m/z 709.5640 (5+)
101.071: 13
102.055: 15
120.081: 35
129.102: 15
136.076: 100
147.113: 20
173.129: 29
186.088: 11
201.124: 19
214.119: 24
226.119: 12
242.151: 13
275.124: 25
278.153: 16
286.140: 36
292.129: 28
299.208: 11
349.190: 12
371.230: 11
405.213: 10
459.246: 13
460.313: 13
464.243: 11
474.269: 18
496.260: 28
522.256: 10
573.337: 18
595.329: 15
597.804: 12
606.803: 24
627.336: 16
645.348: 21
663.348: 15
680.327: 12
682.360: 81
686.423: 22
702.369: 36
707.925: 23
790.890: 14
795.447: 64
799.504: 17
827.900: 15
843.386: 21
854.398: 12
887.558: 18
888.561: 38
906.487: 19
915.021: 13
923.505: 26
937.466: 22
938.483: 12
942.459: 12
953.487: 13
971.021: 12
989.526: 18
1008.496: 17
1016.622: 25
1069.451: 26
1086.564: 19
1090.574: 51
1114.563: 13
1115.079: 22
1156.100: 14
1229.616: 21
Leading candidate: HHALSVGPQTTTLNVRDLTADTEYQISVFAMK
Confidence: 99%
Other possibilities: n/a
Monoisotopic mass: 3542.7828 Da
Error: +0.2 ppm
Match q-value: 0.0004
Protein: Collagen alpha-1(XII) chain (Col12a1, Q60847)
Residues: 377-408
Order not fixed by the main ion series: A3-L4, S5-V6, P8-Q9, T10-L18, T19-D21, T22-E23
Fragment assignments: {"Imm-Q": 101.071, "Imm-E": 102.055, "Imm-F": 120.081, "y1-H2O": 129.102, "Imm-Y": 136.076, "y1": 147.113, "internal LS-CO": 173.129, "internal LS": 201.124, "internal NV": 214.119, "internal PQ": 226.119, "internal QI": 242.151, "b2": 275.124, "y2": 278.153, "internal YQ": 292.129, "y3": 349.190, "internal ALSV": 371.230, "internal YQI": 405.213, "b4": 459.246, "b9 2+": 464.243, "y4": 496.260, "y5": 595.329, "b12-H2O 2+": 606.803, "b6-H2O": 627.336, "b6": 645.348, "b13-H2O 2+": 663.348, "y6": 682.360, "b7": 702.369, "y7": 795.447, "y8-NH3": 906.487, "y8": 923.505, "b18 2+": 971.021, "y9": 1086.564, "y30 3+": 1090.574, "b21 2+": 1114.563, "b22-H2O 2+": 1156.100, "b23 2+": 1229.616}

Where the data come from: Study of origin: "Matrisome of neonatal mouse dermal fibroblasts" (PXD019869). The sample under study is from Mus musculus. Conditions of this sample: material: extracellular matrix deposited by neonatal dermal fibroblasts; genotype: Spag17 heterozygous; extract: decellularized matrix, urea solubilized, deglycosylated, Lys-C/trypsin digest. Protease: trypsin. Which instrument? LTQ Orbitrap Velos.